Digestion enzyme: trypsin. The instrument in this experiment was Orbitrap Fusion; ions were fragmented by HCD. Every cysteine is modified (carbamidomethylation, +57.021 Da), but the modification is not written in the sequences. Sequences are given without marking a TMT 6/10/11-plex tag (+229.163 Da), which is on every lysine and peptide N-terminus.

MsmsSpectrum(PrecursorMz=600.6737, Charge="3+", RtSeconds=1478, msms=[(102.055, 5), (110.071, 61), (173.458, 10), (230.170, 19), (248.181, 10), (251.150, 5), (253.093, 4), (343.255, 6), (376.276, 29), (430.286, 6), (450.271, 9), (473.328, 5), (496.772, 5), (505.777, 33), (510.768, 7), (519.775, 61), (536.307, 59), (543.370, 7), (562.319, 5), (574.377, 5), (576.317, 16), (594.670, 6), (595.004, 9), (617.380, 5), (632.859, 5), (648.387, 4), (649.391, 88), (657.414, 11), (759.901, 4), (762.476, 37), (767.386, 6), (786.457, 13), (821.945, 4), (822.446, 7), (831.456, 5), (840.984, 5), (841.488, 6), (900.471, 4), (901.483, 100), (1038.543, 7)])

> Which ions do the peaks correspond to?
y1 (376.276), y2 (536.307), y3 (649.391), y4 (762.476), y5 2+ (450.271), b1 (343.255), b2 (430.286), b3 (543.370), b4 (657.414), b5 (786.457), b6 (901.483), b7 (1038.543), b7 2+ (519.775), b8 2+ (576.317), b9 2+ (632.859), b7-H2O 2+ (510.768), p-H2O 3+ (594.670), p-NH3 3+ (595.004), internal-HL (251.150), internal-DH (253.093), E immonium (102.055), H immonium (110.071), whole tag (230.170)

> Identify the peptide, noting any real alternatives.
ISLNEDHLLCK (very strong)